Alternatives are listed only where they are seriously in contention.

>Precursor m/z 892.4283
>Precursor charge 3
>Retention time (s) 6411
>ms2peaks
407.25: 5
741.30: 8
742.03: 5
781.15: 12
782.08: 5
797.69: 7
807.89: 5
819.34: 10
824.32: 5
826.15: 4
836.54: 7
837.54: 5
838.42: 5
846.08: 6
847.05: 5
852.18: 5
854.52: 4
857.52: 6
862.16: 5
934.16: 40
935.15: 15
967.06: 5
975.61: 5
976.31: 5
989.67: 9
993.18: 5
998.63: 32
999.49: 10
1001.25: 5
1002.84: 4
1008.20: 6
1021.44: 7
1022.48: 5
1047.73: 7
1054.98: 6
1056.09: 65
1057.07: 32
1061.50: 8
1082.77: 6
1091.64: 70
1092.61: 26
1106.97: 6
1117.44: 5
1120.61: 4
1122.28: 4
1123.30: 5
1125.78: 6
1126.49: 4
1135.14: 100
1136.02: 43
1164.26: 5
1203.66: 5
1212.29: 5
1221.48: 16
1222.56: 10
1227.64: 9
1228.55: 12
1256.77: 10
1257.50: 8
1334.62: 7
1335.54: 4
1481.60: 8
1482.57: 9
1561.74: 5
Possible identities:
  YGWSADESGQIFIC(+57.02)SQEESIK(+8.01)PK(+8.01) 0.99
Modifications: carbamidomethylation on C14, a heavy SILAC label on K21 and a heavy SILAC label on K23 | Theoretical neutral mass: 2674.2556 Da | Source protein: Eukaryotic translation initiation factor 3 subunit K (EIF3K, Q9UBQ5) | Protein positions: 177-199 | Species: Homo sapiens | Observed mass: 2674.263 Da
Fragment matches: 407.25 b3, 741.30 y12 2+, 781.15 a7, 807.89 b14 2+, 819.34 y21 3+, 934.16 y16 2+, 989.67 y17-H2O 2+, 998.63 y17 2+, 1056.09 y18 2+, 1061.50 y9, 1091.64 y19 2+, 1135.14 y20 2+, 1221.48 y10, 1222.56 y10 iso1, 1228.55 y21 2+, 1256.77 y22 2+, 1334.62 y11, 1335.54 y11 iso1, 1481.60 y12, 1482.57 y12 iso1

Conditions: Biological source: Homo sapiens. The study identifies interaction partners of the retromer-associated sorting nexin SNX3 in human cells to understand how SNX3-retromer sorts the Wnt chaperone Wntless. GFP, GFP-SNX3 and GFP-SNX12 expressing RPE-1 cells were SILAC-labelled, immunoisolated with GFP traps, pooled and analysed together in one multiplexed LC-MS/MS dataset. Sample conditions: strain: RPE-1; material: cell lysate; extract: GFP nanotrap immunoprecipitation; silac channels: GFP (light), GFP-SNX3 (medium), GFP-SNX12 (heavy). The protease here was trypsin. Fragment spectra were generated by CID and measured on LTQ Orbitrap Velos. Fragment masses are of low resolution, good to about 0.5 m/z.